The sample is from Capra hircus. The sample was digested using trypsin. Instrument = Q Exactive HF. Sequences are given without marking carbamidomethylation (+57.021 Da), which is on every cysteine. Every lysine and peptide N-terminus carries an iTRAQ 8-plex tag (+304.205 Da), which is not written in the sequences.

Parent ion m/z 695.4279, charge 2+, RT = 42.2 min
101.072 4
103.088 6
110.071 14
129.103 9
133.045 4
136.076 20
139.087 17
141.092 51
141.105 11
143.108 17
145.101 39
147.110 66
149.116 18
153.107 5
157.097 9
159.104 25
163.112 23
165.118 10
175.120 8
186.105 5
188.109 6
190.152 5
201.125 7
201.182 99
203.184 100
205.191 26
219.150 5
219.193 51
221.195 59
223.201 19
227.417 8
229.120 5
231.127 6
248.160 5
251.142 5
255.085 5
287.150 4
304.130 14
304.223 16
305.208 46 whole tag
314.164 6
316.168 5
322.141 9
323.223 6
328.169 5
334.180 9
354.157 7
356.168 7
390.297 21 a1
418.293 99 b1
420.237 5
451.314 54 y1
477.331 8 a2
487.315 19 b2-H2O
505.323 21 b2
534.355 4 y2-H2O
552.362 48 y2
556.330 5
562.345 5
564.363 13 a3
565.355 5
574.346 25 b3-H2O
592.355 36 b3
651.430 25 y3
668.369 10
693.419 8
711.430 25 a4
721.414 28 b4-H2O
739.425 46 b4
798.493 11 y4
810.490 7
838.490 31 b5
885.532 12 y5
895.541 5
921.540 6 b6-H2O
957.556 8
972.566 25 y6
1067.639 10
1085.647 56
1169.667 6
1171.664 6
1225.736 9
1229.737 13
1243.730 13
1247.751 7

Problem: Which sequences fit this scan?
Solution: LSSFVTK, 99%

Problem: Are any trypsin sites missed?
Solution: None.

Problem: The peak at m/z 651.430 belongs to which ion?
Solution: That's y3 at m/z 651.430, in other words the last 3 residues (VTK), charge 1+.